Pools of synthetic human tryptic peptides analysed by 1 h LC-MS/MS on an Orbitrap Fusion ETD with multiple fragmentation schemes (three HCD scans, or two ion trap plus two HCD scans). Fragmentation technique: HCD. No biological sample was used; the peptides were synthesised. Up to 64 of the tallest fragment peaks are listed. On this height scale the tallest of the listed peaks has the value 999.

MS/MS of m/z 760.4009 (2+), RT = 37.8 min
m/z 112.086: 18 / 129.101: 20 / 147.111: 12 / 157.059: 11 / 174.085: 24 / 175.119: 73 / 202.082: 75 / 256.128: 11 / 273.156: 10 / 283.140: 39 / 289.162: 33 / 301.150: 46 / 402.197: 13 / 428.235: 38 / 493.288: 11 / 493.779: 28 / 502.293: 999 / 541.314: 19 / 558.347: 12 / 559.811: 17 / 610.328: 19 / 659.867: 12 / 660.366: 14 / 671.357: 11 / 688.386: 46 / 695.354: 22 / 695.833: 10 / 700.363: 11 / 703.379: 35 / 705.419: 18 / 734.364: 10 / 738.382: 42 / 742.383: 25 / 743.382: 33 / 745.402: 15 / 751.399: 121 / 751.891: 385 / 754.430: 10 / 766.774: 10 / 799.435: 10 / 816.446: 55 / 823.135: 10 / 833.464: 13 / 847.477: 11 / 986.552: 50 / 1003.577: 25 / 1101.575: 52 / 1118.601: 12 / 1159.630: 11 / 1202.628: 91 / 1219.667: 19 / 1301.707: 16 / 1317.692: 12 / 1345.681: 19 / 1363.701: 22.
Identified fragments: 175.12: y1 +R; 289.16: y2 +N; 558.35: y4 +IR; 705.42: y5 +F; 833.46: y6 +Q; 1003.58: y8 +GL; 502.29: y8++; 1118.60: y9 +D; 559.81: y9++; 610.33: y10++ +T; 659.87: y11++ +V; 703.38: y12++ +S; 202.08: b2 +NS; 301.15: b3 +V; 402.20: b4 +T; 1345.68: b12; 428.24: y3-NH3; 541.31: y4-NH3; 688.39: y5-NH3; 816.45: y6-NH3; 986.55: y8-NH3; 493.78: y8-NH3++; 1101.58: y9-NH3; 1202.63: y10-NH3; 1301.71: y11-NH3; 283.14: b3-H2O; 174.09: a2; 273.16: a3; 1317.69: a12; 751.40: precursor-H2O++; 751.89: precursor-NH3++; 112.09: imm. R-NH3; 660.37: y11++ isotope
Match: NSVTDGLQFIRNR
Estimated confidence: 99%
Elemental formula: C64H106N22O21 | Theoretical neutral mass: 1518.7903 Da | Matched intensity: 88% | Backbone bonds with an ion: 10 of 12 | Measured neutral mass: 1518.787 Da | Stretches of unproven order: G6-L7, I10-R11